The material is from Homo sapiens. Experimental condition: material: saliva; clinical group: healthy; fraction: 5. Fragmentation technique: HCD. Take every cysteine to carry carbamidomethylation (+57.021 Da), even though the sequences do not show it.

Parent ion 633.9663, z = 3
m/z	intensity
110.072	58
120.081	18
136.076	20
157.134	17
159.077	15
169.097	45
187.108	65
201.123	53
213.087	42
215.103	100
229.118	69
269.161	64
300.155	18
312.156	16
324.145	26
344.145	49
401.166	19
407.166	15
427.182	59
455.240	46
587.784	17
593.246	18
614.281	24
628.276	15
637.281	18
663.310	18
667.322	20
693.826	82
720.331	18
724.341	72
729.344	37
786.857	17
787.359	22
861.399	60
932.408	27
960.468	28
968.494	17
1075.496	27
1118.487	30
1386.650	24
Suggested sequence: VDIN(+0.98)APDVDVHGPDWHL - secure, 99%
Formula: C85H122N22O28; Theoretical neutral mass: 1898.8799 Da; Mass error: -1.5 ppm; Backbone bonds with an ion: 12 of 16; From protein: Neuroblast differentiation-associated protein AHNAK (AHNAK, Q09666); Position in protein: 3584-3600; Taxon: Homo sapiens; Measured neutral mass: 1898.877 Da; Order not shown by the fragments: V1-D2, P6-D7, P13-D14, H16-L17
Interpreted peaks:
110.072	58	imm(H)
120.081	18	none
136.076	20	none
157.134	17	none
159.077	15	none
169.097	45	int AP
187.108	65	a2
201.123	53	int DI-CO
213.087	42	int PD
215.103	100	b2
229.118	69	int DI
269.161	64	y2
300.155	18	int IN(+0.98)A
312.156	16	int PDV
324.145	26	int WH
344.145	49	int DIN(+0.98)
401.166	19	none
407.166	15	int HGPD
427.182	59	int PDVD
455.240	46	y3
587.784	17	y10++
593.246	18	none
614.281	24	none
628.276	15	none
637.281	18	none
663.310	18	int PDVDVH
667.322	20	y5
693.826	82	y12++
720.331	18	y13-H2O++
724.341	72	y6
729.344	37	y13++
786.857	17	y14++
787.359	22	y14++ iso1
861.399	60	y7
932.408	27	none
960.468	28	y8
968.494	17	none
1075.496	27	y9
1118.487	30	none
1386.650	24	y12